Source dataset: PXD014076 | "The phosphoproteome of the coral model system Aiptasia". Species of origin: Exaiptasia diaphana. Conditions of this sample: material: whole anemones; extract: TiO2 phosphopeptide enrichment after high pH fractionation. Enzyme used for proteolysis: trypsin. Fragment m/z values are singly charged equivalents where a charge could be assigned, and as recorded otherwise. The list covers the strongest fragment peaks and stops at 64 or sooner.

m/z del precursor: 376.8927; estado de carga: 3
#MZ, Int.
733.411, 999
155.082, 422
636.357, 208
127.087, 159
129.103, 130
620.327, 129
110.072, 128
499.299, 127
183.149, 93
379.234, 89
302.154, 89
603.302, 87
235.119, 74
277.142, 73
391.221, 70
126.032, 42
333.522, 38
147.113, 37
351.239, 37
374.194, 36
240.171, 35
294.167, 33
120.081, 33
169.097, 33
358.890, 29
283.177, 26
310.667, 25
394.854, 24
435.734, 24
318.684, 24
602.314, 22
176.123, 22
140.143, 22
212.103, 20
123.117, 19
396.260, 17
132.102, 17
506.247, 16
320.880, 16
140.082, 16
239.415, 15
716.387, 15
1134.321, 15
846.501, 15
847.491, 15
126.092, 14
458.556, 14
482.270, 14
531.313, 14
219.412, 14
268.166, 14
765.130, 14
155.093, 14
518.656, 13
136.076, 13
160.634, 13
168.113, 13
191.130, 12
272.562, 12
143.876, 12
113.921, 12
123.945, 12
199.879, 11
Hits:
1) KGPIPHRPNL, probability 0.99
Mods: none; Observed mass: 1127.656 Da; Order not shown by the fragments: K1-P3, R7-N9
Assigned peaks: {"y1": 132.10, "y4": 499.30, "y5": 636.36, "y5(2+)": 318.68, "y6": 733.41, "y7": 846.50, "b3": 283.18, "b4": 396.26, "y4-NH3": 482.27, "y6-NH3": 716.39, "b2-H2O": 168.11, "b2-NH3": 169.10, "b4-NH3": 379.23, "GP-CO internal": 127.09, "GP internal": 155.08, "PN internal": 212.10, "PH internal": 235.12, "GPI internal": 268.17, "HR internal": 294.17, "PHR internal": 391.22, "PHRPN internal": 602.31, "immonium H": 110.07}